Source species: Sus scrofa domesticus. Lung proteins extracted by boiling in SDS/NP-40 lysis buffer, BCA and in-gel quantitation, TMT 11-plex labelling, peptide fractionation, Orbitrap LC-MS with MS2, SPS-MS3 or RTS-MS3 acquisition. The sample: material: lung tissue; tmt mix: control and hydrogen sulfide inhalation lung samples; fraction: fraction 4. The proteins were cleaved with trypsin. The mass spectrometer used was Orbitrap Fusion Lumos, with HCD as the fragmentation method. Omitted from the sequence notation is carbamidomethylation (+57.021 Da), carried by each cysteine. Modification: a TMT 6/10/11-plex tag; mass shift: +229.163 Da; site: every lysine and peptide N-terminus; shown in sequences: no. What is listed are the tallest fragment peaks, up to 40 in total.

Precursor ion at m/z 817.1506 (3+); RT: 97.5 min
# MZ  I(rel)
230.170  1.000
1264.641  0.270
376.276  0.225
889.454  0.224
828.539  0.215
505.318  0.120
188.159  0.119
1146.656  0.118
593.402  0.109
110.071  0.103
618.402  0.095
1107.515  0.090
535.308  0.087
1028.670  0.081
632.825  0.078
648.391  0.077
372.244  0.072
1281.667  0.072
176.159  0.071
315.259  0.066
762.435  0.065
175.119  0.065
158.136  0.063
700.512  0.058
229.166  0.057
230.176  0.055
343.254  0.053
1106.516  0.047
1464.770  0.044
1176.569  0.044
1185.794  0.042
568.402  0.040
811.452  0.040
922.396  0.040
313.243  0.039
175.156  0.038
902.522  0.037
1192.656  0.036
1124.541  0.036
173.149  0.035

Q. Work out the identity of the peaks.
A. 230.170 tag ion; 315.259 a1; 343.254 b1; 376.276 y1; 505.318 y2; 568.402 int. KPL; 593.402 y6(2+); 618.402 y3; 632.825 b6(2+); 700.512 b2; 811.452 b7(2+); 828.539 y5; 1185.794 y6; 1264.641 b6

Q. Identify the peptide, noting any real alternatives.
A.
1. LKECCDKPLLEK: secure
Apparently also in the isolation window: AAYLNM[+15.9949]SEDPSHPSMALNTR [z=3] - 175.119 y1; 372.244 b2; 535.308 b3; 648.391 b4; 762.435 b5; 889.454 y8